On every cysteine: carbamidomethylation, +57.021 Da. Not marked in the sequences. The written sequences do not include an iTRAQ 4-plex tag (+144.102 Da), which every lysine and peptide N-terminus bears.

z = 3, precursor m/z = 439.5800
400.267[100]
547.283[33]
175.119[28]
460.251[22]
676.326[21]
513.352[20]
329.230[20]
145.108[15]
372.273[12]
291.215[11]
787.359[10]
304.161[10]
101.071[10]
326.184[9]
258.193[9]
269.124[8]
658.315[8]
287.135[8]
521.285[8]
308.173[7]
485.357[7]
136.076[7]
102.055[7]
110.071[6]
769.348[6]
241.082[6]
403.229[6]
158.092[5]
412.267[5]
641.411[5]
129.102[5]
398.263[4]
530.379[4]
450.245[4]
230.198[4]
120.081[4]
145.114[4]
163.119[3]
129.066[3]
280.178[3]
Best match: LAAIQESGVER
Probability: 99%
Modified residues: only the fixed ones
Chemical formula: C53[13C]3H97N16[15N]O19
Error: -2.7 ppm
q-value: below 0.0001
Protein match: Proteasome subunit beta type-6 (Psmb6, Q60692)
Residues: 209-219
Protein's organism: Mus musculus
Peak labels:
m/z 175.12: y1
m/z 304.16: y2
m/z 403.23: y3
m/z 460.25: y4
m/z 547.28: y5
m/z 676.33: y6
m/z 258.19: b1
m/z 329.23: b2
m/z 400.27: b3
m/z 513.35: b4
m/z 641.41: b5
m/z 158.09: y1-NH3
m/z 287.14: y2-NH3
m/z 658.32: y6-H2O
m/z 787.36: y7-NH3
m/z 230.20: a1
m/z 372.27: a3
m/z 485.36: a4
m/z 101.07: Imm-Q
m/z 102.06: Imm-E
m/z 145.11: whole tag

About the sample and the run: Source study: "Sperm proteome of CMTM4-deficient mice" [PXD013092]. The origin of the sample is Mus musculus. Recorded for this sample: material: sperm; itraq mix: Cmtm4 knockout and wild type. The peptides come from proteins digested with trypsin. Spectra from Q Exactive.